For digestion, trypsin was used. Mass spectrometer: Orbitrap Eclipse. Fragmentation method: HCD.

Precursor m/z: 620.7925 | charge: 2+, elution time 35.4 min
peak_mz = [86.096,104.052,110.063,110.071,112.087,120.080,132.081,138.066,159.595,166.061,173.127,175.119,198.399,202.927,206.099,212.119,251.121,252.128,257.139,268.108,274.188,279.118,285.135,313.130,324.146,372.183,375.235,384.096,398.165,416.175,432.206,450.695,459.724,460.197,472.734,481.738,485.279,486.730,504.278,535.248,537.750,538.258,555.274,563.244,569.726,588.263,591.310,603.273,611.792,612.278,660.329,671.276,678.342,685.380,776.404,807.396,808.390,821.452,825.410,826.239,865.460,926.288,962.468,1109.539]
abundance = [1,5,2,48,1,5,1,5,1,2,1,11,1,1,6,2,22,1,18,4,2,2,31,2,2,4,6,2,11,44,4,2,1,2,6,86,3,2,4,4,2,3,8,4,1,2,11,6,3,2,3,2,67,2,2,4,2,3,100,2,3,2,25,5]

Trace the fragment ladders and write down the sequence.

The precursor's neutral mass is 1239.570 Da, given m/z 620.7925 and charge 2+.

Take water plus a proton (19.018) as the start and read the y series from the C-terminus:
y1 175.119: +156.101 = R
y2 274.188: +99.069 = V
y3 375.235: +101.047 = T
y4 504.278: +129.043 = E
y5 591.310: +87.032 = S
y6 678.342: +87.032 = S
y7 825.410: +147.068 = F
y8 962.468: +137.058 = H
y9 1109.539: +147.071 = F
How far from the last y ion to MH+? 131.04 = M

Reading the b ions from the N-terminus, with a proton (1.007) as the start:
b2 279.118: +278.111 = a gap (could be F + M, in either order)
b3 416.175: +137.057 = H
b4 563.244: +147.069 = F

Match = MFHFSSETVR, mass (calc.) = 1239.571 Da.

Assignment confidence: 0.99
Fragment annotation: 104.052 is imm(M); 110.071 is imm(H); 112.087 is imm(R-NH3); 120.080 is imm(F); 175.119 is y1; 251.121 is a2; 257.139 is int(FH-CO); 274.188 is y2; 279.118 is b2; 285.135 is int(FH); 375.235 is y3; 398.165 is b3-H2O; 416.175 is b3; 432.206 is int(FHF); 472.734 is y8-H2O^2; 481.738 is y8^2; 504.278 is y4; 535.248 is a4; 555.274 is y9^2; 563.244 is b4; 591.310 is y5; 611.792 is parent-H2O^2; 612.278 is parent-NH3^2; 660.329 is y6-H2O; 678.342 is y6; 807.396 is y7-H2O; 808.390 is y7-NH3; 825.410 is y7; 962.468 is y8; 1109.539 is y9